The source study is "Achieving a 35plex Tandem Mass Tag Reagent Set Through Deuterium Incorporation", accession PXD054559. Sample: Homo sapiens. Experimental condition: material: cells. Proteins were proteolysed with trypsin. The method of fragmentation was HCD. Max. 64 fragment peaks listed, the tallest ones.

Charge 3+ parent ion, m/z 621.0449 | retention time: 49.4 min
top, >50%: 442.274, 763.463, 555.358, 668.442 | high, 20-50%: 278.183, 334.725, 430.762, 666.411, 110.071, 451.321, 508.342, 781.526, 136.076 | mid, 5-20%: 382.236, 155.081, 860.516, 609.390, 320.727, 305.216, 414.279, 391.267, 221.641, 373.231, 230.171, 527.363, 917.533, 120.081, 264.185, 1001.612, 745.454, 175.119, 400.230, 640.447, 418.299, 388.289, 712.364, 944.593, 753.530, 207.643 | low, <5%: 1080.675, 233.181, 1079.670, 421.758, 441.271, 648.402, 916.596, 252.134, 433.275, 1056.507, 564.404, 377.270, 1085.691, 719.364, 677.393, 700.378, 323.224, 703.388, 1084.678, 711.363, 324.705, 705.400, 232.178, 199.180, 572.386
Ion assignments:
451.32  y1
508.34  y2
609.39  y3
666.41  y4
763.46  y5
382.24  y5^2
860.52  y6
430.76  y6^2
917.53  y7
442.27  b1
221.64  b1^2
555.36  b2
278.18  b2^2
668.44  b3
334.73  b3^2
781.53  b4
391.27  b4^2
944.59  b5
1001.61  b6
677.39  b10^2
648.40  y4-H2O
324.71  y4-H2O^2
745.45  y5-H2O
373.23  y5-H2O^2
421.76  y6-H2O^2
414.28  a1
527.36  a2
640.45  a3
753.53  a4
916.60  a5
155.08  internal GP
252.13  internal GPP
110.07  imm. H
136.08  imm. Y
305.22  whole tag
Match: [TMTpro]-HILLYGPPGTGK[TMTpro] (confidence 50%); or [TMTpro]-HLLLYGPPGTGK[TMTpro] (confidence 50%)
I/L variants: identical fragment masses.